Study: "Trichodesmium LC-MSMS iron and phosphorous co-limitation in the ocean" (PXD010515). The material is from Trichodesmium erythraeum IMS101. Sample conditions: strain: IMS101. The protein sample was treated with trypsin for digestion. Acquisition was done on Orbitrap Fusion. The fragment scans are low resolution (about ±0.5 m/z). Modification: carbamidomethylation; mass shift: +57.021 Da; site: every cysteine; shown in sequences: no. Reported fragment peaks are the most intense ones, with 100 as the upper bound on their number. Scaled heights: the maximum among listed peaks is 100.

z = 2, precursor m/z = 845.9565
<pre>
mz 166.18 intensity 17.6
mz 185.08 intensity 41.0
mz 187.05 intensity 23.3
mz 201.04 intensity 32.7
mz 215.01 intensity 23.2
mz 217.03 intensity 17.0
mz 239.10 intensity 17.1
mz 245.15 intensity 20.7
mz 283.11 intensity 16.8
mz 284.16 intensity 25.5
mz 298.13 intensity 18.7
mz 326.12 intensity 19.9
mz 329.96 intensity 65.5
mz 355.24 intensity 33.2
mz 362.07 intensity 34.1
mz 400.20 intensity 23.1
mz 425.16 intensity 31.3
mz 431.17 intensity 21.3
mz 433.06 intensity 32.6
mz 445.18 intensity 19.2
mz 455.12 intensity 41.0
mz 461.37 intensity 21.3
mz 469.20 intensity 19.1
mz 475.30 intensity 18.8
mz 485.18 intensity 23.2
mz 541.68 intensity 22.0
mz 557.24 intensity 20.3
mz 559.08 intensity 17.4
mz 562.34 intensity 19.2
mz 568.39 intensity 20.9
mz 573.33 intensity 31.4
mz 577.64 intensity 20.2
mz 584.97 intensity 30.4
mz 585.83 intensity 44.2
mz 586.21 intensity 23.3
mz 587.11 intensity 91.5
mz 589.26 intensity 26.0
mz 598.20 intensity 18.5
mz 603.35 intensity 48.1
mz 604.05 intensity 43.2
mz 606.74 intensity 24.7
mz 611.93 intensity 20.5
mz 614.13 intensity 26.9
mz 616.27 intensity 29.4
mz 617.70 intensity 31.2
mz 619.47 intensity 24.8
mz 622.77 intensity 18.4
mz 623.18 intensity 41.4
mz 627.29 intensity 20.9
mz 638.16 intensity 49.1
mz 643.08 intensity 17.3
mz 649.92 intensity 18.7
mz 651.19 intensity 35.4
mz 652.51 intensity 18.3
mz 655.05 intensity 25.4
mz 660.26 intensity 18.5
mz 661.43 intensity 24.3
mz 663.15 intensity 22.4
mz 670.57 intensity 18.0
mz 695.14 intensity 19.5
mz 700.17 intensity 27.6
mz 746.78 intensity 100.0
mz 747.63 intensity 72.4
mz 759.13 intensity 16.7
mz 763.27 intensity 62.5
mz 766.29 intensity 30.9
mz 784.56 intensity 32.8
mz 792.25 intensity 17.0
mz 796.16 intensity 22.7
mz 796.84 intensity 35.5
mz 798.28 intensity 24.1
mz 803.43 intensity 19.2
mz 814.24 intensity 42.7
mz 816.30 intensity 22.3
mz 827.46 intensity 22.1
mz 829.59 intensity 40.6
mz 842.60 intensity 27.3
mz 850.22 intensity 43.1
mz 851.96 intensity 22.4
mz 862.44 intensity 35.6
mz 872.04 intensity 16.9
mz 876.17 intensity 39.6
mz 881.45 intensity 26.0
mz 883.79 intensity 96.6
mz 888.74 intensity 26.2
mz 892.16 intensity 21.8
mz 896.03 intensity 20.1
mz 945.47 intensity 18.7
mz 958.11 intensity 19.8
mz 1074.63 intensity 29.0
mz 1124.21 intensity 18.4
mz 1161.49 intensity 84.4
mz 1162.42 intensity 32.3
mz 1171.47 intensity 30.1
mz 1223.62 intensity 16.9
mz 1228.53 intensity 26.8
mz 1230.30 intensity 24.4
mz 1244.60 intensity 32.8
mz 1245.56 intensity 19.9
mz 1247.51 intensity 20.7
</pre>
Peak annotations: 185.08 = b(2) | 284.16 = b(3) | 362.07 = y(3) | 475.30 = y(4) | 589.26 = a(6) | 603.35 = y(5) | 655.05 = y(12)^2+ | 827.46 = b(8)-18 | 945.47 = y(9) | 1074.63 = y(10) | 1161.49 = y(11) | 1162.42 = y(11) 13C
Proposed sequence: IAVVM(+15.99)SEVSGVQISQK (confidence 0.99)
PTMs: oxidation on M5 | Elemental formula: C72H127N19O25S | Mass error: +0.8 ppm | Bonds covered: 9 of 15 | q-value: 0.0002 | From protein: UPF0367 protein Tery_1229 (Tery_1229, Q116J4) | Position in protein: 56-71 | Stretches of unproven order: I1-A2, V8-V11, S14-K16